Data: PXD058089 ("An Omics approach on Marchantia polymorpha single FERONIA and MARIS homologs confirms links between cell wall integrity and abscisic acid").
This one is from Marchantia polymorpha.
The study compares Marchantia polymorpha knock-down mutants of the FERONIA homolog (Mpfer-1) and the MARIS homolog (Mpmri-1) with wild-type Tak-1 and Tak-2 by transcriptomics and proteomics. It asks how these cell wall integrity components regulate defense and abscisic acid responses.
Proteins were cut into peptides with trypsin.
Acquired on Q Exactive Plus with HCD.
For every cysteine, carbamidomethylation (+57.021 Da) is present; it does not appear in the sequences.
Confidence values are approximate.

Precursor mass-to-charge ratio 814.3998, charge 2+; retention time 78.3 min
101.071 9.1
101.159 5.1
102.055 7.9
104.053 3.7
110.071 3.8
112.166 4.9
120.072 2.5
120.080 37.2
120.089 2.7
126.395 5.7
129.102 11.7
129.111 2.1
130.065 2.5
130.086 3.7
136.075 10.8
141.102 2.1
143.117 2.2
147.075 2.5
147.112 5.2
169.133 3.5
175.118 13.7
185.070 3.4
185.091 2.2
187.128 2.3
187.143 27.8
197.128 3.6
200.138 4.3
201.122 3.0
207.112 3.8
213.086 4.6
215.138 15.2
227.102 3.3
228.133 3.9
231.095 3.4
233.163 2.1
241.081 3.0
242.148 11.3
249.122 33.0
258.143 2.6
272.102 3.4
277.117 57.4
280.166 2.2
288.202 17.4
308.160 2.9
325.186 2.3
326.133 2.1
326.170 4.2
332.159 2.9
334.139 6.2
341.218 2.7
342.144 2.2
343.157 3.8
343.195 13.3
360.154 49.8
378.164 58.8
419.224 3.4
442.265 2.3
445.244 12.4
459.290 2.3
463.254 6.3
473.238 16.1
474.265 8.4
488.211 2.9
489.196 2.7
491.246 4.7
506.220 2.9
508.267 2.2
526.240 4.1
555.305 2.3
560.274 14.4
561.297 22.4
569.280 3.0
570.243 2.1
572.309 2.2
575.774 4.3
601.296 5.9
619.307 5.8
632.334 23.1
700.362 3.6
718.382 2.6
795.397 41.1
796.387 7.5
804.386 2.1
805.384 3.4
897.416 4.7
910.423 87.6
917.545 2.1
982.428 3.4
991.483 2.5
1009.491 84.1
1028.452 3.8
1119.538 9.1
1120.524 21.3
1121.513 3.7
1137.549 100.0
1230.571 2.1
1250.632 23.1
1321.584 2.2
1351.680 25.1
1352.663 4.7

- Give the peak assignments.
  175.118: y(1), 288.202: y(2), 474.265: y(4), 561.297: y(5), 632.334: y(6), 795.397: y(7), 910.423: y(8), 1009.491: y(9), 1137.549: y(10), 569.280: y(10)++, 1250.632: y(11), 1351.680: y(12), 277.117: b(2), 378.164: b(3), 491.246: b(4), 619.307: b(5), 991.483: y(9)-H2O, 1119.538: y(10)-H2O, 1120.524: y(10)-NH3, 560.274: y(10)-H2O++, 360.154: b(3)-H2O, 473.238: b(4)-H2O, 601.296: b(5)-H2O, 700.362: b(6)-H2O, 249.122: a(2), 463.254: a(4), 187.143: TI-CO internal, 197.128: TI-H2O internal, 200.138: QV-CO internal, 213.086: ET-H2O internal, 215.138: TI internal, 228.133: QV internal, 231.095: ET internal, 242.148: IQ internal, 325.186: TIQ-H2O internal, 341.218: IQV internal, 343.157: QVD internal, 343.195: TIQ internal, 442.265: TIQV internal, 506.220: QVDY internal, 101.071: imm. Q, 102.055: imm. E, 120.080: imm. F, 136.075: imm. Y

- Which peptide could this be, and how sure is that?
  FETIQVDYASGELR
Confidence: near certain
Also possible: none in contention